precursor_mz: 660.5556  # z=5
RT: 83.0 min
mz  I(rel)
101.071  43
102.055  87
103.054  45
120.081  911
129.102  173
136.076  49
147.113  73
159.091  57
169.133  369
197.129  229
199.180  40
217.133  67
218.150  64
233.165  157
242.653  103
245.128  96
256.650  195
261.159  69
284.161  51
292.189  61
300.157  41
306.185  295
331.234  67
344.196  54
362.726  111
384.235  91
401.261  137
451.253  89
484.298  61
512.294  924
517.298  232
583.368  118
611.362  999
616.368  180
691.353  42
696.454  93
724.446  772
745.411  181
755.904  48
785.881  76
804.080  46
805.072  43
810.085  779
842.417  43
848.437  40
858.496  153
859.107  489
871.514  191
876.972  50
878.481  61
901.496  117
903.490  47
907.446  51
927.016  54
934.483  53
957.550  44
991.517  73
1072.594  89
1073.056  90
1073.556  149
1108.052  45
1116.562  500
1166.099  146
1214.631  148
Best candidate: RLNQVIFPVSYN[+0.9840]DKFYKDVLEVGELAKL 90%
Modifications: deamidation on N12
Molecular formula: C154H240N36O44
Intensity explained: 79%
Observed mass: 3297.742 Da
Order taken from the database: R1-N3, N12-L20, E21-L25, A26-L28
Explained peaks: 101.071 -> imm. Q, 102.055 -> imm. E, 120.081 -> imm. F, 136.076 -> imm. Y, 169.133 -> int(PV-CO), 197.129 -> int(PV), 217.133 -> int(FP-CO), 233.165 -> int(IF-CO), 245.128 -> int(FP), 256.650 -> b4++, 261.159 -> int(IF), 284.161 -> int(PVS), 300.157 -> int(GEL), 306.185 -> b5++, 331.234 -> y3, 344.196 -> int(FPV), 362.726 -> b6++, 384.235 -> b3, 484.298 -> a4, 512.294 -> b4, 583.368 -> a5, 611.362 -> b5, 696.454 -> a6, 724.446 -> b6, 810.085 -> y21+++, 858.496 -> y8, 859.107 -> y22+++, 871.514 -> b7, 991.517 -> y17++, 1073.056 -> y18++, 1073.556 -> y18++ 13C, 1108.052 -> y19-NH3++, 1116.562 -> y19++, 1166.099 -> y20++, 1214.631 -> y21++

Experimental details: Origin (species): Homo sapiens. Conditions of this sample: extract: K-GG peptide immunoprecipitation; dose: 5 mg protein input. Ions fragmented via HCD.